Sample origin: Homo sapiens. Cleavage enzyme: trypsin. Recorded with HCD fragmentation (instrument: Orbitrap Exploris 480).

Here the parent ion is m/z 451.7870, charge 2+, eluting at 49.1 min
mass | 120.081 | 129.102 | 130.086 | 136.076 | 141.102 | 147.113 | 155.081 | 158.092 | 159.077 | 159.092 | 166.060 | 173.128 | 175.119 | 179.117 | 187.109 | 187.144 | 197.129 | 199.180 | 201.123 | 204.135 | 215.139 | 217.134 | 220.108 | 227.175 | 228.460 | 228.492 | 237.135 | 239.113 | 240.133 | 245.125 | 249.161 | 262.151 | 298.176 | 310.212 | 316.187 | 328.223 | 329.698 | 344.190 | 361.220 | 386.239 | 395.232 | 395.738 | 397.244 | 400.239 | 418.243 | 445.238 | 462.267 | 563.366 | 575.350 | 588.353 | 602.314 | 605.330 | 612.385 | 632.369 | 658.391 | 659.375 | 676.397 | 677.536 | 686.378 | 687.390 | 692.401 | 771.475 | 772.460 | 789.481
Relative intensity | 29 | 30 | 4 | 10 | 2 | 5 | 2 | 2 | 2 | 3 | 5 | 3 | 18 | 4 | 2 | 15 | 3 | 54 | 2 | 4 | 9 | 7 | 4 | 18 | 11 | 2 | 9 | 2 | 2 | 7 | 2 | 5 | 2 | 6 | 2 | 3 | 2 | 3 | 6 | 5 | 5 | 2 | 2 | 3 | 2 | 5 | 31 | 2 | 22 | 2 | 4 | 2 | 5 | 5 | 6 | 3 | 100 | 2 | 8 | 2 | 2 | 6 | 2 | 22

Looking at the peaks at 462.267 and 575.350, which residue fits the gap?
The peaks are 113.083 apart, matching leucine or isoleucine (L/I) with residue mass 113.084.

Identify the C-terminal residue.
Arginine, written R.

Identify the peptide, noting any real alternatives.
ILTITVSR, 99%

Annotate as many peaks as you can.
676.397 (y6), 199.180 (a2), 462.267 (y4), 789.481 (y7), 575.350 (y5), 227.175 (b2), 175.119 (y1), 187.144 (internal-LT-CO), 215.139 (internal-LT), 245.125 (y2-NH3), 771.475 (y7-H2O), 310.212 (b3-H2O), 361.220 (y3), 658.391 (y6-H2O), 386.239 (y7-H2O++), 262.151 (y2), 445.238 (y4-NH3), 328.223 (b3), 173.128 (internal-TV-CO), 659.375 (y6-NH3), 197.129 (internal-LT-H2O), 344.190 (y3-NH3), 158.092 (y1-NH3), 329.698 (y6-H2O++), 201.123 (internal-TV), 772.460 (y7-NH3), 187.109 (internal-VS), 298.176 (internal-TIT-H2O), 316.187 (internal-TIT)

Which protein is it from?
PWWP domain-containing protein 2A (PWWP2A, Q96N64), residues 673 to 680.